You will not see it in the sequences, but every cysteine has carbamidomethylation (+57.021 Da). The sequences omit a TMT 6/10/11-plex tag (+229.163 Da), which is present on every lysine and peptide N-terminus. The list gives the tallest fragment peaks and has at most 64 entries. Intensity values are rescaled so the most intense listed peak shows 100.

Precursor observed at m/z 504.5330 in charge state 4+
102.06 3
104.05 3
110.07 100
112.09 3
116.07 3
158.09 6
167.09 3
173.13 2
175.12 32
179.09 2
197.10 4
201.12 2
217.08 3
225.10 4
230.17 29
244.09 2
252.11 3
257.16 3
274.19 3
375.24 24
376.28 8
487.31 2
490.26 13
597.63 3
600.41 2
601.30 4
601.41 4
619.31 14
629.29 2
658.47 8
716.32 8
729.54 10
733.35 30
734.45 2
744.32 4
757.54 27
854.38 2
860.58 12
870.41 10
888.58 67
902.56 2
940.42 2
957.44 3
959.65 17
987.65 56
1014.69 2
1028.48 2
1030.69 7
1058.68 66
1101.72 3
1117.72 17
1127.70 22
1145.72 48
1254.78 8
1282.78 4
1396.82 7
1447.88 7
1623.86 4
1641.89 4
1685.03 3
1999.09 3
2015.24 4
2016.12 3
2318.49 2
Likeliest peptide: AKVMVASHNEDTVR 99%
Molecular formula: C80[13C]8H149N23[15N]2O26S
Calculated mass: 2014.1035 Da
Precursor mass error: -0.3 ppm
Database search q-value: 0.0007
Source protein: Proline dehydrogenase 1, mitochondrial (PRODH, O43272)
Residues: 491-504
Peaks accounted for:
102.06 3 immonium E
104.05 3 immonium M
110.07 100 immonium H
112.09 3 immonium R-NH3
116.07 3 unassigned
158.09 6 y1-NH3
167.09 3 unassigned
173.13 2 int TV-CO
175.12 32 y1
179.09 2 unassigned
197.10 4 int SH-CO
201.12 2 int TV
217.08 3 int DT
225.10 4 int SH
230.17 29 intact tag
244.09 2 int NE
252.11 3 int HN
257.16 3 y2-NH3
274.19 3 y2
375.24 24 y3
376.28 8 unassigned
487.31 2 unassigned
490.26 13 y4
597.63 3 unassigned
600.41 2 unassigned
601.30 4 y5-H2O
601.41 4 unassigned
619.31 14 y5
629.29 2 unassigned
658.47 8 b2
716.32 8 y6-NH3
729.54 10 a3
733.35 30 y6
734.45 2 unassigned
744.32 4 unassigned
757.54 27 b3
854.38 2 unassigned
860.58 12 a4
870.41 10 y7
888.58 67 b4
902.56 2 unassigned
940.42 2 y8-NH3
957.44 3 y8
959.65 17 a5
987.65 56 b5
1014.69 2 unassigned
1028.48 2 y9
1030.69 7 a6
1058.68 66 b6
1101.72 3 unassigned
1117.72 17 a7
1127.70 22 b7-H2O
1145.72 48 b7
1254.78 8 a8
1282.78 4 b8
1396.82 7 b9
1447.88 7 unassigned
1623.86 4 b11-NH3
1641.89 4 unassigned
1685.03 3 unassigned
1999.09 3 unassigned
2015.24 4 unassigned
2016.12 3 unassigned
2318.49 2 unassigned

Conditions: organism=Homo sapiens. Experimental condition: strain: iPSC line with NKX2-1 GFP and SFTPC tdTomato reporters; material: iPSC-derived alveolar epithelial type 2 cells; genotype: doxycycline-inducible KRAS G12D in AAVS1; extract: whole proteome; tmt mix: doxycycline vs vehicle. Protein cleavage by trypsin. Measurements were performed with Q Exactive HF-X as the instrument. Multiply charged fragments may be listed at their singly charged m/z, since the data were charge-deconvoluted.